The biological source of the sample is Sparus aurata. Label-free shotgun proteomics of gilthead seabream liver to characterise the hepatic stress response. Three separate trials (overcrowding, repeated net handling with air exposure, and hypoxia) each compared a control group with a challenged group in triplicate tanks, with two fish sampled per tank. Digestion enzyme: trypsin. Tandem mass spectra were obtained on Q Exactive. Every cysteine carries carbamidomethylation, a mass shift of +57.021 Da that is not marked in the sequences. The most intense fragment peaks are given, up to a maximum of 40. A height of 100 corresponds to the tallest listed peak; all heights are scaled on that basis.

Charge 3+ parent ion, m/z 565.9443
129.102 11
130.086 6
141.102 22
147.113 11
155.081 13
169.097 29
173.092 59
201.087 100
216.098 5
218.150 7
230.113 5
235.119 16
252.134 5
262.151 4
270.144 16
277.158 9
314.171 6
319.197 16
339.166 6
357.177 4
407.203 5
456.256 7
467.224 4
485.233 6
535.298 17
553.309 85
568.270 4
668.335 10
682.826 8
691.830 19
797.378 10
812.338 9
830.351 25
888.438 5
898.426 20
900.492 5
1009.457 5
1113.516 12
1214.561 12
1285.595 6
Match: AEIPATSQTEDPHTAK
P(correct): 0.99
Elemental formula: C71H114N20O28; Theoretical neutral mass: 1694.8111 Da; Mass error: -0.0 ppm; Share of listed intensity explained: 88%; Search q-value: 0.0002; From protein: DnaJ (Hsp40) homolog, subfamily C, member 12 (DNAJC12, A0A671TS70); Organism: Sparus aurata; Neutral mass: 1694.811 Da; Stretches of unproven order: A1-E2, S7-Q8
Peaks accounted for: 129.10 y1-18, 130.09 y1-17, 141.10 int PA-28, 147.11 y1, 169.10 int PA, 173.09 a2, 201.09 b2, 216.10 int SQ, 218.15 y2, 230.11 int QT, 235.12 int PH, 252.13 int PAT-18, 270.14 int PAT, 277.16 y5^2+, 314.17 b3, 319.20 y3, 357.18 int PATS, 407.20 int PHTA, 456.26 y4, 485.23 int PATSQ, 535.30 y5-18, 553.31 y5, 668.34 y6, 682.83 y13-18^2+, 691.83 y13^2+, 797.38 y7, 898.43 y8, 1009.46 y9-17, 1113.52 y10, 1214.56 y11, 1285.60 y12